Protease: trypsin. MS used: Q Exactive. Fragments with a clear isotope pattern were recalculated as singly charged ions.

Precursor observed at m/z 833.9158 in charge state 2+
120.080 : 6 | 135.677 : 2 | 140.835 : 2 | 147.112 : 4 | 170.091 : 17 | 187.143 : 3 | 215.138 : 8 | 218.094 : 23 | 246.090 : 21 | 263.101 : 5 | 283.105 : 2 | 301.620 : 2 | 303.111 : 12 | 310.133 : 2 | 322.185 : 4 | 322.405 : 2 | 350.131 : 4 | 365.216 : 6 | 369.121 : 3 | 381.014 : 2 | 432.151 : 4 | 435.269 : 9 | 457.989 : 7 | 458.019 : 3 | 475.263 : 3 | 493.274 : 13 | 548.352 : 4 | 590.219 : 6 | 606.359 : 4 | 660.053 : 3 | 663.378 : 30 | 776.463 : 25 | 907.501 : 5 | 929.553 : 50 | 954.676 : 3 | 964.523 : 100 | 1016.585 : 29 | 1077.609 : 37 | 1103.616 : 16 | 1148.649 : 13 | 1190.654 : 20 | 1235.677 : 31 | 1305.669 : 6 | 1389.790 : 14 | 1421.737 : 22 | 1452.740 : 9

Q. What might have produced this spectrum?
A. NMGESALGMIGIQFAK
Match probability: 0.99
Also possible: none found

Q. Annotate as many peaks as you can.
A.
- 120.080: immonium F
- 147.112: y_1
- 218.094: a_2
- 246.090: b_2
- 303.111: b_3
- 365.216: y_3
- 432.151: b_4
- 475.263: y_4-H2O
- 493.274: y_4
- 590.219: b_6
- 606.359: y_5
- 663.378: y_6
- 776.463: y_7
- 907.501: y_8
- 964.523: y_9
- 1077.609: y_10
- 1148.649: y_11
- 1235.677: y_12
- 1421.737: y_14

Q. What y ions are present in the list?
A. y1, y3, y4, y5, y6, y7, y8, y9, y10, y11, y12 and y14.

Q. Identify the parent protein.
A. ABC transporter G family member 36 (ABCG36, Q9XIE2), residues 165 to 180 (not unique: other genes encoding it, 1).

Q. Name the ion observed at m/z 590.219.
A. Ion b_6 is the peak at m/z 590.219: the first 6 residues (NMGESA), charge 1+.

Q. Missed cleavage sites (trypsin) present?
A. No, none.